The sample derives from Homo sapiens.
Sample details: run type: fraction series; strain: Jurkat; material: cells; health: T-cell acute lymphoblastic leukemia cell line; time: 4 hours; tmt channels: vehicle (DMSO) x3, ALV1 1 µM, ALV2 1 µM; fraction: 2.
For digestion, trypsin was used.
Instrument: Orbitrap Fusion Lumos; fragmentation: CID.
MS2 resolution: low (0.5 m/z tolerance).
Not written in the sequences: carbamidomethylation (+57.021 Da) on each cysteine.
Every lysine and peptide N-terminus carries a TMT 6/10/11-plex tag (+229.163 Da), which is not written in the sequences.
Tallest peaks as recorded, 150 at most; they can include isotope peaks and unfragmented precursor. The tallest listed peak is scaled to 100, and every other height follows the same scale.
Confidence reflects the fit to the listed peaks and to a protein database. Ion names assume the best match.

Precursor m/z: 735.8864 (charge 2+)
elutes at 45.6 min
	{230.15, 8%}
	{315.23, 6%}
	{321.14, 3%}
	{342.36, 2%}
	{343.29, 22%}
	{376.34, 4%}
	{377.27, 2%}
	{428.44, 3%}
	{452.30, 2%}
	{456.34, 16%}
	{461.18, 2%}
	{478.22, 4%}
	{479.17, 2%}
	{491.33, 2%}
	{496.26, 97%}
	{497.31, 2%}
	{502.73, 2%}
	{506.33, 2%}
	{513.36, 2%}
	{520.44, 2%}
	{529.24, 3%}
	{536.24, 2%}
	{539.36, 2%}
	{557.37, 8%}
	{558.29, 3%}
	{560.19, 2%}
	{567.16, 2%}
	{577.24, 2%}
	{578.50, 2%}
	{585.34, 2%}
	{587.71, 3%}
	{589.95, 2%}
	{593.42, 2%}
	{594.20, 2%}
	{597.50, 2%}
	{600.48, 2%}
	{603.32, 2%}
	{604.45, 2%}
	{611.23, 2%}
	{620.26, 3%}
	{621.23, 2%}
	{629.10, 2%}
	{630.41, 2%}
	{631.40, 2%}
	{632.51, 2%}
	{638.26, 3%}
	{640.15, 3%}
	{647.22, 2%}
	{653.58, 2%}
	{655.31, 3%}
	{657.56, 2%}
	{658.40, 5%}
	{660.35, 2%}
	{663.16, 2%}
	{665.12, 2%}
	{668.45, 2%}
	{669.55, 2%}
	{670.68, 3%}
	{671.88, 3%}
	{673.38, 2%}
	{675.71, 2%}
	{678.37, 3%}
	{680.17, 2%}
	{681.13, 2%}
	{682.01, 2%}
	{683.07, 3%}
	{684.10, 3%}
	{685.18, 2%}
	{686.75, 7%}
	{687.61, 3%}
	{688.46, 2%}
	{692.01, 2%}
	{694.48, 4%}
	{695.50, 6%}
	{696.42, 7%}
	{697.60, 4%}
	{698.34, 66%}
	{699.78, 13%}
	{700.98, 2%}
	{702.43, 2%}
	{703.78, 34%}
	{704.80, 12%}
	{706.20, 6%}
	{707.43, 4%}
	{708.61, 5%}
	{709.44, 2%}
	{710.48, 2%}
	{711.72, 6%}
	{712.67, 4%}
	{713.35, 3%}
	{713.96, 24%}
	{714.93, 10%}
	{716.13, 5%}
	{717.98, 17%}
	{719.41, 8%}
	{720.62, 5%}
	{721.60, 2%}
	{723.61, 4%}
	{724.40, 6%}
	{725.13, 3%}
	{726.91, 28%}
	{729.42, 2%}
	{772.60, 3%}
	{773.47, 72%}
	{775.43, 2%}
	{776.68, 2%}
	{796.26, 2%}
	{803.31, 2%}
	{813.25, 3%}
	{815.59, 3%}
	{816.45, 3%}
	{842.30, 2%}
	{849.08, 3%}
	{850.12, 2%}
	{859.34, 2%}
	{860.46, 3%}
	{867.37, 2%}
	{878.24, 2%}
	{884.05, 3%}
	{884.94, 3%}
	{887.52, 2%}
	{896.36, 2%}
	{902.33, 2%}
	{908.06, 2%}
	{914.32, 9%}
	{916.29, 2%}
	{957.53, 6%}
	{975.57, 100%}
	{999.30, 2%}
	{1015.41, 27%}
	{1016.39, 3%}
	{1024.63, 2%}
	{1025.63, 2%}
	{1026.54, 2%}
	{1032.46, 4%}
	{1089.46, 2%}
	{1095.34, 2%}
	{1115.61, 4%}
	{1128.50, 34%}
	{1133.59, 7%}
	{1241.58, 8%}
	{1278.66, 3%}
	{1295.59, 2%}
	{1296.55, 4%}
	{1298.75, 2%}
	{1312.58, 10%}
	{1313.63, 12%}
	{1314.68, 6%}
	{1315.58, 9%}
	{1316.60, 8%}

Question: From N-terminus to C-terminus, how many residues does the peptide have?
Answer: The peptide is 11 residues long.

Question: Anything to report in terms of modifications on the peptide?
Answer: None.

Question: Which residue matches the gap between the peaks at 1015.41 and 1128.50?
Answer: For a gap of 113.09, the match is leucine or isoleucine (L/I), with residue mass 113.08.

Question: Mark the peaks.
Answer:
- y4, 496.26
- y5, 611.23
- y6, 698.34
- y7, 813.25
- y8, 914.32
- y9, 1015.41
- y10, 1128.50
- b1, 343.29
- b2, 456.34
- b3, 557.37
- b4, 658.40
- b5, 773.47
- b6, 860.46
- b7, 975.57
- b8, 1032.46
- b9, 1133.59
- y2-NH3, 321.14
- y4-H2O, 478.22
- b7-H2O, 957.53
- b9-H2O, 1115.61
- b10-H2O, 1278.66
- a1, 315.23
- a2, 428.44
- p-H2O++, 726.91
- y4 isotope, 497.31
- b3 isotope, 558.29
- y9 isotope, 1016.39

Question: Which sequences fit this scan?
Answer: LITTDSDGTYR
Match confidence: 0.99

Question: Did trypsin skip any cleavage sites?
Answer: Zero missed sites.